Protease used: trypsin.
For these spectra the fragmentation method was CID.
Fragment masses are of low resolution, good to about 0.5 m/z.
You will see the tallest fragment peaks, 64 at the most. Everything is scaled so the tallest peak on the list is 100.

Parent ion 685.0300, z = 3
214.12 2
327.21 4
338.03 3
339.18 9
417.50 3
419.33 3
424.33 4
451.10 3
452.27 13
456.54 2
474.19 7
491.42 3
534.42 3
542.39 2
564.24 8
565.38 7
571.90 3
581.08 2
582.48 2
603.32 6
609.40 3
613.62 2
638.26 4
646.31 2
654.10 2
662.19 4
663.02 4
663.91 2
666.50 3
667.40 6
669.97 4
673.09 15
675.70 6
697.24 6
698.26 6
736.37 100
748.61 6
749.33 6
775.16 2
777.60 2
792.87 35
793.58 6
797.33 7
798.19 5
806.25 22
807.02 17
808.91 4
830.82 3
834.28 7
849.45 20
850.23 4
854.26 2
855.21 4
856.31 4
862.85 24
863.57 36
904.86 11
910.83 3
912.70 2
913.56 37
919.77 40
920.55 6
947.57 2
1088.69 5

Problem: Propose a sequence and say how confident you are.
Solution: QVQIIPVNVDLHYDYAR[Label:13C(6)15N(4)]
P(correct): 99%

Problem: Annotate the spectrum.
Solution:
ion	m/z
y12++	736.37
y15++	913.56
y13++	792.87
y14++	849.45
b4-NH3+	452.27
y15-H2O++ or y15-NH3++	904.86
b3-NH3+	339.18
y6+	834.28
y5+	697.24
y10++	638.26
y3+	419.33
b5+	582.48
y7+	947.57

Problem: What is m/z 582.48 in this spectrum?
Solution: What appears at m/z 582.48 is b5+, namely the first 5 residues (QVQII), charge 1+.